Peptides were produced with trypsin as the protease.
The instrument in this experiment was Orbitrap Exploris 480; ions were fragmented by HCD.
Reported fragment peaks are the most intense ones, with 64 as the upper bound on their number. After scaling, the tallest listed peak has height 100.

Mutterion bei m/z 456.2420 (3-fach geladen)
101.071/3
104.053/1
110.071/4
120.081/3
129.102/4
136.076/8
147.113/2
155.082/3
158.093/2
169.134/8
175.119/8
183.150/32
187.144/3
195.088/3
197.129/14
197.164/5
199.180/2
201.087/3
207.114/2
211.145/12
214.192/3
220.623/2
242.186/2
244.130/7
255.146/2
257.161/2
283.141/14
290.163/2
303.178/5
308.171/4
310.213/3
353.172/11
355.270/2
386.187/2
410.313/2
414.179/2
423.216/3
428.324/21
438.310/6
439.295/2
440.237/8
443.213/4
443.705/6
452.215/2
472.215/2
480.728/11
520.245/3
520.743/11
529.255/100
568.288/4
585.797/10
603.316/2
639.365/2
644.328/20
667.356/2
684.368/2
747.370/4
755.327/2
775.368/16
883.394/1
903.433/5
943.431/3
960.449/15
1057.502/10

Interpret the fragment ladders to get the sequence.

The uncharged mass of the precursor at m/z 456.2420 (3+) is 1365.704 Da.

y ladder (C-terminus first), start = water + proton (19.018):
y1 175.119: +156.101 = R
y2 303.178: +128.059 = Q
y3 440.237: +137.059 = H
y5 644.328: +204.091 = a gap consistent with F + G
y6 775.368: +131.040 = M
y7 903.433: +128.065 = Q
y8 960.449: +57.016 = G
y9 1057.502: +97.053 = P
Interval from the last y ion to the full peptide (MH+): 309.21 = an unresolved gap

b series, read from the N-terminus, starting from a proton (1.007):
b2 197.129: +196.122 = a gap consistent with P + V
b3 310.213: +113.084 = L/I

The steps fix <196.122>LPGQM<204.091>HQR, where a mass stands for residues that they leave open. Read L as L or I.

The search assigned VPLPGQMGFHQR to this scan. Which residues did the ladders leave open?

The gap of 196.122 is VP, calculated 196.121.
The gap of 204.091 is GF, calculated 204.090.
Its calculated mass is 1365.698 Da, and the precursor gives 1365.704.

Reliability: 99%
Marked peaks:
101.07 → Q immonium
104.05 → M immonium
110.07 → H immonium
120.08 → F immonium
155.08 → PG internal
158.09 → y1-17
169.13 → a2
175.12 → y1
183.15 → PL-28 internal
197.13 → b2
211.15 → PL internal
220.62 → y3^2
283.14 → PGQ internal
303.18 → y2
310.21 → b3
353.17 → y9^3
414.18 → PGQM internal
423.22 → y11^3
440.24 → y3
443.71 → y7-17^2
452.22 → y7^2
472.22 → y8-17^2
480.73 → y8^2
520.74 → y9-17^2
529.26 → y9^2
585.80 → y10^2
644.33 → y5
775.37 → y6
903.43 → y7
943.43 → y8-17
960.45 → y8
1057.50 → y9